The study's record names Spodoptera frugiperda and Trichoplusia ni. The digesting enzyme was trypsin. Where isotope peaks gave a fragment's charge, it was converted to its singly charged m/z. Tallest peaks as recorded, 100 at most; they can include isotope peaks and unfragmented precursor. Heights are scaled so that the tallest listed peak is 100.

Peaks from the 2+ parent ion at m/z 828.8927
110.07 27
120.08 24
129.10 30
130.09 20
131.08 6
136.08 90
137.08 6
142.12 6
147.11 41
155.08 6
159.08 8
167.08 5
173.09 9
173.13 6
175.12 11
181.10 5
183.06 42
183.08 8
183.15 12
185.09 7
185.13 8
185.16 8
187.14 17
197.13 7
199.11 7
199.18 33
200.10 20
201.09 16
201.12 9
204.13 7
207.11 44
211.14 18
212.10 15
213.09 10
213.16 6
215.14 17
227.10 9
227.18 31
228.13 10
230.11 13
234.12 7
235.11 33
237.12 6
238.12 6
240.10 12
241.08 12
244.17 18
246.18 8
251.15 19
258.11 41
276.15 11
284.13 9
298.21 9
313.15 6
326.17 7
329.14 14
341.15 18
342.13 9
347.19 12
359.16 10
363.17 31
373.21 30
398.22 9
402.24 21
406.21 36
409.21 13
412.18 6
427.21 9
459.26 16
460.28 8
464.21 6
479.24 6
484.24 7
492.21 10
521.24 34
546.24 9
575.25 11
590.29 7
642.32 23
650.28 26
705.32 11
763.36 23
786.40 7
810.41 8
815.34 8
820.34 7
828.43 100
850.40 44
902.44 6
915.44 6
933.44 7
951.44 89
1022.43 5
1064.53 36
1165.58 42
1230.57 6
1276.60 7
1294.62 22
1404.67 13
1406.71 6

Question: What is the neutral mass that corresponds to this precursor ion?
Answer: The expression (m/z − 1.00728) × 2 evaluates to 1655.771 Da.

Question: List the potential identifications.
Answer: YAQETITSLEDC(+57.02)VK
P(correct): 99%

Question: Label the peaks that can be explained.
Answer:
129.10	y_1-H2O
130.09	y_1-NH3
136.08	Imm-Y
137.08	Imm-Y+i
147.11	y_1
173.13	int(SL-CO)
187.14	int(TI-CO)
197.13	int(TI-H2O)
200.10	int(AQ)
201.12	int(SL)
207.11	a_2
215.14	int(TI)
230.11	int(QE-CO)
235.11	b_2
240.10	int(QE-H2O)
246.18	y_2
258.11	int(QE)
329.14	int(AQE)
341.15	int(QET-H2O)
359.16	int(QET)
363.17	b_3
406.21	y_3
464.21	a_4
492.21	b_4
521.24	y_4
575.25	b_5-H2O
650.28	y_5
763.36	y_6
850.40	y_7
933.44	y_8-H2O
951.44	y_8
1064.53	y_9
1165.58	y_10
1276.60	y_11-H2O
1294.62	y_11
1404.67	y_12-H2O

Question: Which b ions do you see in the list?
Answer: b2, b3 and b4.

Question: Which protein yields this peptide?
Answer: Delta(3,5)-Delta(2,4)-dienoyl-CoA isomerase, mitochondrial (SFRICE_027087, A0A2H1VQ31, Spodoptera frugiperda), residues 182 to 195 (not unique: other genes encoding it, 1).

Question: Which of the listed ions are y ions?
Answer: y1, y2, y3, y4, y5, y6, y7, y8, y9, y10 and y11.